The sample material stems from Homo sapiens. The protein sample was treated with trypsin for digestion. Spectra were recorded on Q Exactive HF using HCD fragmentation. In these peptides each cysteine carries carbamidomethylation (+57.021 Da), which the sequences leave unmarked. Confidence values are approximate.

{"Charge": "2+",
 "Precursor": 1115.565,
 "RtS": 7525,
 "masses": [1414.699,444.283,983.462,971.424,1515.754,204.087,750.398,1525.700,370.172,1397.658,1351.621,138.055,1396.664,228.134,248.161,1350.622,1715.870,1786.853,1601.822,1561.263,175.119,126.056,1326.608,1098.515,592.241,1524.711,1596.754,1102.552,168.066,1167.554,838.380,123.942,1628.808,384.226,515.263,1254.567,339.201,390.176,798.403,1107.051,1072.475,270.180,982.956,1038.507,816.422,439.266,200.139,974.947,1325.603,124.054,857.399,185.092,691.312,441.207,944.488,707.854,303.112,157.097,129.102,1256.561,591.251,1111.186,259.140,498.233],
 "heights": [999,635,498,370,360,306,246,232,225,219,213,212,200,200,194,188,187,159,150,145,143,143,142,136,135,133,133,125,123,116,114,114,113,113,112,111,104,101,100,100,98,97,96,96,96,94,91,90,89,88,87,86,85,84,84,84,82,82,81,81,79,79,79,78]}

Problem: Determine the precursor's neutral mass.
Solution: In daltons, 2229.115, from (m/z − 1.00728) × 2.

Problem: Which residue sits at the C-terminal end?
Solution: K (lysine).

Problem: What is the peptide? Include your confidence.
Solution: GVLNMSLTPSQGTHTFDPVTK
Match confidence: firm

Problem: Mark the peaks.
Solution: 1414.699 (y13), 444.283 (y4), 983.462 (b19-NH3²⁺), 1515.754 (y14), 370.172 (int PSQG), 1397.658 (y13-NH3), 1396.664 (y13-H2O), 228.134 (int LN), 248.161 (y2), 1715.870 (y16), 1786.853 (b17), 1102.552 (y10), 1628.808 (y15), 384.226 (b4), 515.263 (b5), 798.403 (b8-H2O), 1107.051 (parent-NH3²⁺), 270.180 (b3), 816.422 (b8), 200.139 (int LN-CO), 185.092 (int PS), 944.488 (y8), 707.854 (y13²⁺), 157.097 (b2), 129.102 (a2), 498.233 (b5-NH3)